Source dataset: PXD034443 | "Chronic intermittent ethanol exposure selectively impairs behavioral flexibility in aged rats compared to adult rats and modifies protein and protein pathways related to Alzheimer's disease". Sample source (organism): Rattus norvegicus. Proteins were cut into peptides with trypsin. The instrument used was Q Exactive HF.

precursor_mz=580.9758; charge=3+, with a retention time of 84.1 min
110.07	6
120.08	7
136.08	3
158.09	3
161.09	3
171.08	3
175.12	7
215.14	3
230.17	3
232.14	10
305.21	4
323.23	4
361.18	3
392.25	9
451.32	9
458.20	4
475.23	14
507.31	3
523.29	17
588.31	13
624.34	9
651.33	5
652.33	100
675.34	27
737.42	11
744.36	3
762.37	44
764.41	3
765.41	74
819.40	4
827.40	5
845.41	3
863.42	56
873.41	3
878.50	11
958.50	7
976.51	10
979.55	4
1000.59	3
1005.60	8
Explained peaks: 175.12 y1 +R | 232.14 y2 +G | 361.18 y3 +E | 475.23 y4 +N | 588.31 y5 +L | 675.34 y6 +S | 762.37 y7 +S | 863.42 y8 +T | 976.51 y9 +L | 392.25 b1 +(tmtpro)-S | 523.29 b2 +M | 652.33 b3 +E | 765.41 b4 +L | 878.50 b5 +L | 979.55 b6 +T | 158.09 y1-NH3 | 458.20 y4-NH3 | 744.36 y7-H2O | 845.41 y8-H2O | 958.50 y9-H2O | 624.34 a3 | 737.42 a4 | 215.14 int. LT | 305.21 whole tag
Candidate peptides: {"(tmtpro)-SMELLTSSLNEGR": 0.99}
Share of listed intensity explained: 86%
Taxon: Rattus norvegicus
Neutral mass: 1739.906 Da